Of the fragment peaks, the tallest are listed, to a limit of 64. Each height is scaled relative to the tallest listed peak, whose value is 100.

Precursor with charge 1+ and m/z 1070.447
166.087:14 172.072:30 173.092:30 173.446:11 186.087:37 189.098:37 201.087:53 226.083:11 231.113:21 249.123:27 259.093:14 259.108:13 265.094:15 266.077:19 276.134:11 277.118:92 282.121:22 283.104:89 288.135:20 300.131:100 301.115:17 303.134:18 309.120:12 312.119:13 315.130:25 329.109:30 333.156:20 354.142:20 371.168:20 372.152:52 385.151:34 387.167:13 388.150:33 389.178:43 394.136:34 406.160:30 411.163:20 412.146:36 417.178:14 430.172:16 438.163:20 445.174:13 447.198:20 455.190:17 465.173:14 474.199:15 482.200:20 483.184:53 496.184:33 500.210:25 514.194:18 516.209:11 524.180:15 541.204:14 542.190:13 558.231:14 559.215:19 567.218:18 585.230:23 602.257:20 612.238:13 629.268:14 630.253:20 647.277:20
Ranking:
1. AENGQFEEF | 0.99
Modified residues: none | Calculated mass: 1069.4353 Da | Explained intensity: 44% | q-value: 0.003 | From protein: Heterogeneous nuclear ribonucleoprotein U-like protein 2 (HNRNPUL2, Q1KMD3) | Protein positions: 343-351 | Taxon: Homo sapiens | Observed mass: 1069.440 Da
Marked peaks: [(166.09, "y1 +F"), (201.09, "b2 +AE"), (315.13, "b3 +N"), (372.15, "b4 +G"), (500.21, "b5 +Q"), (647.28, "b6 +F"), (277.12, "y2-H2O"), (406.16, "y3-H2O"), (354.14, "b4-H2O"), (482.20, "b5-H2O"), (483.18, "b5-NH3"), (629.27, "b6-H2O"), (630.25, "b6-NH3"), (173.09, "a2"), (283.10, "internal ENG-H2O"), (300.13, "internal NGQ"), (301.12, "internal ENG"), (333.16, "internal GQF"), (447.20, "internal NGQF")]

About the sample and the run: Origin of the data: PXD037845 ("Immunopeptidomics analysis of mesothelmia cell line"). Sample species: Homo sapiens. A protease was not used on the sample before the peptides were measured. The mass spectrometer used for acquisition was Orbitrap Fusion.